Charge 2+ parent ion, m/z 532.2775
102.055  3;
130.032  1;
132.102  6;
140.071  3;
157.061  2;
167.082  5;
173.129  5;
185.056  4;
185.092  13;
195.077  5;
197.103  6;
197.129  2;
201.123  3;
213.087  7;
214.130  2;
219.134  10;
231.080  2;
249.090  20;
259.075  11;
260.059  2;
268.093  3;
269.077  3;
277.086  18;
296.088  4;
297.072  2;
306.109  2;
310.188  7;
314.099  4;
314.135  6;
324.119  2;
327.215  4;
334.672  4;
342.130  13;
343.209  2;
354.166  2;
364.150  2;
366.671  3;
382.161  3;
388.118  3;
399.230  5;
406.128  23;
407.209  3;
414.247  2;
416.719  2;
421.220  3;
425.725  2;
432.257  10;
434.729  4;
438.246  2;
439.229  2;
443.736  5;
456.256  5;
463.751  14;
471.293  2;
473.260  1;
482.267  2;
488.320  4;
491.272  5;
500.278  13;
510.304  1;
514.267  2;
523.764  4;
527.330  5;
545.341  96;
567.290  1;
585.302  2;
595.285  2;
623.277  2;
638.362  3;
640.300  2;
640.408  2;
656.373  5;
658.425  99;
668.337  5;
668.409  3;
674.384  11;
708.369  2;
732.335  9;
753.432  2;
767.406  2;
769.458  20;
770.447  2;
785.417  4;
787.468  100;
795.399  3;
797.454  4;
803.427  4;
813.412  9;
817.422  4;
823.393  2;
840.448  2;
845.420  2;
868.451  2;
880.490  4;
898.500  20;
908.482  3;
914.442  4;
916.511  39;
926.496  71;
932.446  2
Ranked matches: {"M(ox)EEIGRISI": "99%"}
Mods: oxidation on M1 | Calculated monoisotopic mass: 1062.5379 Da | Precursor mass error: +2.3 ppm | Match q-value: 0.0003
Peak annotations:
- 102.055: immonium E
- 132.102: y1
- 201.123: y2-H2O
- 213.087: b2-CH4SO
- 214.130: GR internal
- 219.134: y2
- 249.090: a2
- 259.075: b2-H2O
- 277.086: b2
- 327.215: IGR internal
- 342.130: b3-CH4SO
- 366.671: b6^2
- 388.118: b3-H2O
- 406.128: b3
- 414.247: GRIS internal
- 456.256: EIGR internal
- 471.293: y4-NH3
- 488.320: y4
- 500.278: parent-CH4SO^2
- 523.764: parent-NH3^2
- 527.330: y5-H2O
- 545.341: y5
- 658.425: y6
- 668.337: b6-CH4SO
- 732.335: b6
- 769.458: y7-H2O
- 770.447: y7-NH3
- 787.468: y7
- 817.422: a7
- 845.420: b7
- 868.451: b8-CH4SO
- 898.500: y8-H2O
- 914.442: b8-H2O
- 916.511: y8
- 932.446: b8

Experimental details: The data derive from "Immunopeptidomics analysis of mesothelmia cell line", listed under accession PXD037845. The biological material was derived from Homo sapiens. No protease digestion was performed before the peptides were measured. What were the spectra measured on? Orbitrap Fusion.